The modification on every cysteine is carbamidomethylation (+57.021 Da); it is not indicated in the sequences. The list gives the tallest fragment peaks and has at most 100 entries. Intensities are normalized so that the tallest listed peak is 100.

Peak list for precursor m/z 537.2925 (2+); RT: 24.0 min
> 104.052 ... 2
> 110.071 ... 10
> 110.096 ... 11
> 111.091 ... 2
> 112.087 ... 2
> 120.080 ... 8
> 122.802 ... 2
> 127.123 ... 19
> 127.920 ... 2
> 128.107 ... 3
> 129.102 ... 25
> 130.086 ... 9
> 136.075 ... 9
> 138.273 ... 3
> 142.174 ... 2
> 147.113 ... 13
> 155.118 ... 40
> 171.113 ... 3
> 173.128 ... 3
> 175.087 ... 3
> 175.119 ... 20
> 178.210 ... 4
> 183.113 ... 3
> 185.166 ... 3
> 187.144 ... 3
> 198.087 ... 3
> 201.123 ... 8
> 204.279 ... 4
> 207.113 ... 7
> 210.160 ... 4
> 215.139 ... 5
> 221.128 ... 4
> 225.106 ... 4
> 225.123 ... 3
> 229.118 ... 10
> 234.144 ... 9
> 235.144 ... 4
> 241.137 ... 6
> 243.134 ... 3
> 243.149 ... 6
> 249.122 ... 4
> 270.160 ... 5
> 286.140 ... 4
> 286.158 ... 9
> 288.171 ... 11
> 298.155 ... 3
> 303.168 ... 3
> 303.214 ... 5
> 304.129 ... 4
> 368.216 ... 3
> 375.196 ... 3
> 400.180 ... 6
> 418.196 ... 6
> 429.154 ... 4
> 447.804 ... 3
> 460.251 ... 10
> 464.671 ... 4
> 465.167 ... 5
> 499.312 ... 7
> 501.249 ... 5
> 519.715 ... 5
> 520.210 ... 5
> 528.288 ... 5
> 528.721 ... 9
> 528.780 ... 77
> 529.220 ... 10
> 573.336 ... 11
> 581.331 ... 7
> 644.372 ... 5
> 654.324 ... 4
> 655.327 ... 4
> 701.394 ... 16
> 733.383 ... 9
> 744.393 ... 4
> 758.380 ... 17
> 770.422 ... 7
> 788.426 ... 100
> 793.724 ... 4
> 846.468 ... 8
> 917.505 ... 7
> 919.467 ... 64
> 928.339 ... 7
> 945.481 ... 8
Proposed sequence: [Delta:H(2)C(2)]-KMSGAIGVER
Posterior probability: 0.80
Other possibilities: anything else (0.20)
Precursor neutral mass: 1072.570 Da
What each peak is:
- 175.119: y1+ +R
- 460.251: y4+ +GVE
- 573.336: y5+ +I
- 644.372: y6+ +A
- 701.394: y7+ +G
- 788.426: y8+ +S
- 919.467: y9+ +M
- 155.118: b1+ +[Delta:H(2)C(2)]-K
- 286.158: b2+ +M
- 501.249: b5+ +SGA
- 770.422: b8+ +IGV
- 654.324: b7-NH3+
- 127.123: a1+
- 528.288: prec-H2O++
- 528.780: prec-NH3++
- 171.113: internal-IG
- 201.123: internal-VE-CO
- 229.118: internal-VE
- 286.140: internal-GVE
- 104.052: imm. M
- 112.087: imm. R-NH3

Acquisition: The analysed material came from Flavobacterium johnsoniae UW101. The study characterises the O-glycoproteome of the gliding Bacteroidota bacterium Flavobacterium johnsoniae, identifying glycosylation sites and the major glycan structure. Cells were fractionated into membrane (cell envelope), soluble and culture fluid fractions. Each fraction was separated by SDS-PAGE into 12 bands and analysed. Sample conditions: strain: UW101; extract: SDS-PAGE gel bands, trypsin digest. The digestion used trypsin. MS used: Orbitrap Fusion Lumos.